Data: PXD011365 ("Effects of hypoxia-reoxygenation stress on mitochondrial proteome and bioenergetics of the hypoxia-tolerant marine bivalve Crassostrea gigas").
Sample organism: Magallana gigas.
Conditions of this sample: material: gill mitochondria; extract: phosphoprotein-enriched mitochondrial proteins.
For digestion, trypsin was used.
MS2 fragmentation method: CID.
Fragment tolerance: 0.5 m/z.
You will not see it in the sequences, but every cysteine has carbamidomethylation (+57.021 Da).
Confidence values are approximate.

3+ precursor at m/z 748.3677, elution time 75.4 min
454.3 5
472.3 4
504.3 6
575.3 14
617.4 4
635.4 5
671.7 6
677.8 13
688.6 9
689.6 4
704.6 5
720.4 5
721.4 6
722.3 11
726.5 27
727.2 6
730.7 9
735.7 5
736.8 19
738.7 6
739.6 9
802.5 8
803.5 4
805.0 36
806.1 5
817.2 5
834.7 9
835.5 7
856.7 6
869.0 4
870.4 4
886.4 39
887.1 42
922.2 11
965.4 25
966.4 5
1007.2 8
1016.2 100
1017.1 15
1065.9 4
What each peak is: [(454.3, "b5-H2O"), (472.3, "b5"), (504.3, "y4"), (575.3, "y5"), (635.4, "b6"), (677.8, "y19(3+)"), (688.6, "y6"), (689.6, "y6 13C"), (721.4, "b14(2+)"), (722.3, "a7"), (802.5, "y7"), (803.5, "y7 13C"), (805.0, "y15(2+)"), (834.7, "b16(2+)"), (870.4, "b17(2+)"), (886.4, "y16(2+)"), (922.2, "y17(2+)"), (965.4, "y8 or y18(2+)"), (1016.2, "y19(2+)")]
Sequence: IVTSAYN(deam)GGKGNDYNLAIESR, 55% or IVTSAYNGGKGNDYN(deam)LAIESR, 25% or IVTSAYNGGKGN(deam)DYNLAIESR, 15%
Same sequence; the site is what is uncertain.